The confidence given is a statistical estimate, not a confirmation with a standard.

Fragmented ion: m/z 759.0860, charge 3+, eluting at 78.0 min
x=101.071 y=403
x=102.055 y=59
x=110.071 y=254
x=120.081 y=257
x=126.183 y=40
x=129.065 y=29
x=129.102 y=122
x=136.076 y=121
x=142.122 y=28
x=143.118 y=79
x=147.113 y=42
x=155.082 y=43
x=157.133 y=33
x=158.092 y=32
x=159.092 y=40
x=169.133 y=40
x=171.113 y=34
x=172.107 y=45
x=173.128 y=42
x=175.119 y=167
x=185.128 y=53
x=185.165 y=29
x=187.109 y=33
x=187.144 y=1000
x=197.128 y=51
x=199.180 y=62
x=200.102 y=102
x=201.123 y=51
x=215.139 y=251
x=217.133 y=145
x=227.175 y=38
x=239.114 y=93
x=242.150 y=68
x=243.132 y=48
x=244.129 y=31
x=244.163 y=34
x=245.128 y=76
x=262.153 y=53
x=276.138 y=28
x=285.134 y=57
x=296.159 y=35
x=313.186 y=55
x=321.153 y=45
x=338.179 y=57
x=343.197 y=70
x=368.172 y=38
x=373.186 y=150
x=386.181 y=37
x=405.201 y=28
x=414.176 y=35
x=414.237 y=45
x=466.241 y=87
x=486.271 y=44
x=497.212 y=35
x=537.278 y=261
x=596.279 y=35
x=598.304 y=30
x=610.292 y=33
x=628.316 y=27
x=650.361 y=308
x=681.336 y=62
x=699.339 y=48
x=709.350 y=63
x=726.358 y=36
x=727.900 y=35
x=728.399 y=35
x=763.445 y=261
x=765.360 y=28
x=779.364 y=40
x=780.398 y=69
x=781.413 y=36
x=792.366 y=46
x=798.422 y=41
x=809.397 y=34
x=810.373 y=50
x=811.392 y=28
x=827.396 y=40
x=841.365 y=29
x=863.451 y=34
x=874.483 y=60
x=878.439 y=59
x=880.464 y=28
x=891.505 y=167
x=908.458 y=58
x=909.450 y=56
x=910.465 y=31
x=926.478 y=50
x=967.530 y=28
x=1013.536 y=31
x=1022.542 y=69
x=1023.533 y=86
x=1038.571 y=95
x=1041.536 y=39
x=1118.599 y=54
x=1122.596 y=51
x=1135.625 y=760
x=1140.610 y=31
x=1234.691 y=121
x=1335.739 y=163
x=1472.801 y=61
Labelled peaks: y1 +R (175.119), y2 +Y (338.179), y3 +Q (466.241), y4 +A (537.278), y5 +L (650.361), y6 +L (763.445), y7 +Q (891.505), y8 +F (1038.571), y9 +P (1135.625), y10 +V (1234.691), y11 +T (1335.739), y12 +H (1472.801), b2 +TL (215.139), b3 +Q (343.197), b4 +A (414.237), b9 (1041.536), b10 +V (1140.610), y1-17 (158.092), y2-17 (321.153), y7-17 (874.483), y9-17 (1118.599), y12-18(2+) (727.900), y17-17(2+) (1022.542), b2-18 (197.128), b9-18 (1023.533), b10-18 (1122.596), a2 (187.144), a9 (1013.536), int(AL-28) (157.133), int(QA-28) (172.107), int(TV-28) (173.128), int(AL) (185.128), int(LL-28) (199.180), int(QA) (200.102), int(TV) (201.123), int(PF-28) (217.133), int(LL) (227.175), int(HT) (239.114), int(LQ) (242.150), int(LE) (243.132), int(PF) (245.128), int(FH) (285.134), int(LQA) (313.186), int(FHT-18) (368.172), int(PFQ) (373.186), int(FHT) (386.181), int(EFH) (414.176), int(PFQL) (486.271), Q immonium (101.071), E immonium (102.055), H immonium (110.071), F immonium (120.081), Y immonium (136.076), y12-18(2+) isotope (728.399)
Best candidate: TLQALEFHTVPFQLLAQYR
P(correct): 0.90
Other candidates: none found
PTMs: none | Elemental formula: C107H163N27O28 | Bonds covered: 15 of 18 | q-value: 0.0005 | Order not shown by the fragments: T1-L2, L5-F7

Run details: The sample analysed here came from Sus scrofa domesticus. Sample conditions: strain: primary endometrial cells; material: extracellular vesicles from cell culture medium; medium: DMEM without fetal bovine serum. Protein digestion was performed with trypsin. MS/MS acquired on Q Exactive.